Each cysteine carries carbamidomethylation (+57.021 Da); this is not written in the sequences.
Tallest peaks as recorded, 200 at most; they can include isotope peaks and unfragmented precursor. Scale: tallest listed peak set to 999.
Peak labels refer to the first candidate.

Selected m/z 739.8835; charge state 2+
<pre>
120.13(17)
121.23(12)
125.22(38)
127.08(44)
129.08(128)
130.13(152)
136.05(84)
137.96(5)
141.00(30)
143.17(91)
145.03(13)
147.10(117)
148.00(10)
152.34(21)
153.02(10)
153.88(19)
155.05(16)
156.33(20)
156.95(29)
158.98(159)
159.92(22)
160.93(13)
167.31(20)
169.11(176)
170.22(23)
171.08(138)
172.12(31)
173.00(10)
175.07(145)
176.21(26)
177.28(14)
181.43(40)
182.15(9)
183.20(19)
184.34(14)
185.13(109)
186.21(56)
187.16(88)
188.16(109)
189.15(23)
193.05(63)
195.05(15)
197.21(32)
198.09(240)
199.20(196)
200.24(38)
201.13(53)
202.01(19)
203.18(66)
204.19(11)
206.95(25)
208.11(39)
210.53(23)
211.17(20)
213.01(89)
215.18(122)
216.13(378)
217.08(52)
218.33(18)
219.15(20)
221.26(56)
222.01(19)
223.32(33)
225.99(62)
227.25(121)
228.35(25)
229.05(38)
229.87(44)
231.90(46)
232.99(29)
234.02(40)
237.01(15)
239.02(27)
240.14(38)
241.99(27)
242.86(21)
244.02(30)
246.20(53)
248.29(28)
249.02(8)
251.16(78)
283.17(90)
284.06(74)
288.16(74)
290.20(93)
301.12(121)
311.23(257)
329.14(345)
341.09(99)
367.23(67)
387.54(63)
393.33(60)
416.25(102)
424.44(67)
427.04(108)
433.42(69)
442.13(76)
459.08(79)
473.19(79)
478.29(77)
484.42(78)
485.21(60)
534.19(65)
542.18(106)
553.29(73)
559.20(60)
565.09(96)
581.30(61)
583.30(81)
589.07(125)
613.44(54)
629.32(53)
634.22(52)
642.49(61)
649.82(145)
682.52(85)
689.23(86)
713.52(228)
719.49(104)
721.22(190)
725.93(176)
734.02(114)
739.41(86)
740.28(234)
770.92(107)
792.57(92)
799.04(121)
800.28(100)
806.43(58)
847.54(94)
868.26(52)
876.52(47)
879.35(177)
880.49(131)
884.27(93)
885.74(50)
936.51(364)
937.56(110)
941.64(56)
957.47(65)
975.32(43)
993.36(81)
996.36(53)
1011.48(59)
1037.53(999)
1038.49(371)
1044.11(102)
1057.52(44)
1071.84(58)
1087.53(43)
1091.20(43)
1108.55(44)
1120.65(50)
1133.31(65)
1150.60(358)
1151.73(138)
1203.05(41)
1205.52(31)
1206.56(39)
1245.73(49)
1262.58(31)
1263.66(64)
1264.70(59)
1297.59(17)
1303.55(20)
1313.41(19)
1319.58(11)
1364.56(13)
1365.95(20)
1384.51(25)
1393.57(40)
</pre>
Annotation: 175.07 (y1), 478.29 (y4), 721.22 (y7), 879.35 (y9), 936.51 (y10), 1037.53 (y11), 1150.60 (y12), 1263.66 (y13), 216.13 (b2), 329.14 (b3), 1205.52 (b13), 1245.73 (y13-H2O), 198.09 (b2-H2O), 311.23 (b3-H2O), 583.30 (b6-NH3), 188.16 (a2), 301.12 (a3), 937.56 (y10 M+1), 1038.49 (y11 M+1), 1151.73 (y12 M+1), 1264.70 (y13 M+1)
Plausible peptides:
* NTLITGSAGGEFGVR | confident
PTMs: none | Formula: C63H103N19O22 | Monoisotopic mass: 1477.7525 Da | Explained intensity: 34% | Bonds covered: 9 of 14 | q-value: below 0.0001 | Species: Mycolicibacterium smegmatis | Order taken from the database: N1-T2, S7-A8, G9-E11, F12-G13

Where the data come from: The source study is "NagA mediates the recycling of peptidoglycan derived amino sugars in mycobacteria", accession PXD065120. The sample originates from Mycolicibacterium smegmatis. The sample: material: whole cells; medium: Middlebrook 7H9; time: mid-exponential phase (OD600 0.8); genotype: nagA deletion mutant. Protease: trypsin. Acquisition instrument: Orbitrap Fusion. The fragment scans are low resolution (about ±0.5 m/z).